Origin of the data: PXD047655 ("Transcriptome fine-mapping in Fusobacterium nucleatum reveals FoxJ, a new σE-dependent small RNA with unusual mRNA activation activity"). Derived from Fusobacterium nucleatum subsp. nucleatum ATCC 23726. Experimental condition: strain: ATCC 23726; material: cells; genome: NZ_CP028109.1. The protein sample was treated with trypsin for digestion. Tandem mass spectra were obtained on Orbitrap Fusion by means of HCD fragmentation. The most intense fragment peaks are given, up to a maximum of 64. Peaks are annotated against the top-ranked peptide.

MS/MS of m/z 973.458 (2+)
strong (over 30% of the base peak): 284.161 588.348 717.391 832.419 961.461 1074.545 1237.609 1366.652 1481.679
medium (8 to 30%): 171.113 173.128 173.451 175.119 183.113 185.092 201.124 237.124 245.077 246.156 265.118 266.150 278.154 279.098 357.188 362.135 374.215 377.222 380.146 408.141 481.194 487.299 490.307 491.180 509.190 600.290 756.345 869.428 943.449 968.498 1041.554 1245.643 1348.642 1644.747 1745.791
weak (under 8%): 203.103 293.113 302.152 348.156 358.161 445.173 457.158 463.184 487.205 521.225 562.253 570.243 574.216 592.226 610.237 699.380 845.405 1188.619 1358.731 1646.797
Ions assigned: 175.119 (y(1) +R) | 246.156 (y(2) +A) | 374.215 (y(3) +Q) | 487.299 (y(4) +I) | 588.348 (y(5) +T) | 717.391 (y(6) +E) | 832.419 (y(7) +D) | 961.461 (y(8) +E) | 1074.545 (y(9) +L) | 1237.609 (y(10) +Y) | 1366.652 (y(11) +E) | 1481.679 (y(12) +D) | 1644.747 (y(13) +Y) | 1745.791 (y(14) +T) | 201.124 (b(2) +VT) | 357.188 (y(3)-NH3) | 699.380 (y(6)-H2O) | 943.449 (y(8)-H2O) | 1348.642 (y(11)-H2O) | 183.113 (b(2)-H2O) | 284.161 (b(3)-H2O) | 562.253 (b(5)-H2O) | 173.128 (a(2)) | 185.092 (internal-TT-H2O) | 203.103 (internal-TT) | 237.124 (internal-TY-CO) | 245.077 (internal-DE) | 265.118 (internal-TY) | 279.098 (internal-YD) | 293.113 (internal-EY) | 358.161 (internal-LED) | 362.135 (internal-TYD-H2O) | 380.146 (internal-TYD) | 408.141 (internal-YDE) | 481.194 (internal-TTYD) | 487.205 (internal-LEDE) | 509.190 (internal-TYDE) | 521.225 (internal-DEYL)
Best match: VTTYDEYLEDETIQAR
Match confidence: 0.99
Elemental formula: C84H128N20O33
Backbone bonds with an ion: 14 of 15
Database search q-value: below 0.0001
Protein match: ABC transporter, ATP-binding protein (HMPREF0397_0640, D5RBQ5)
Residues: 518-533
Precursor neutral mass: 1944.901 Da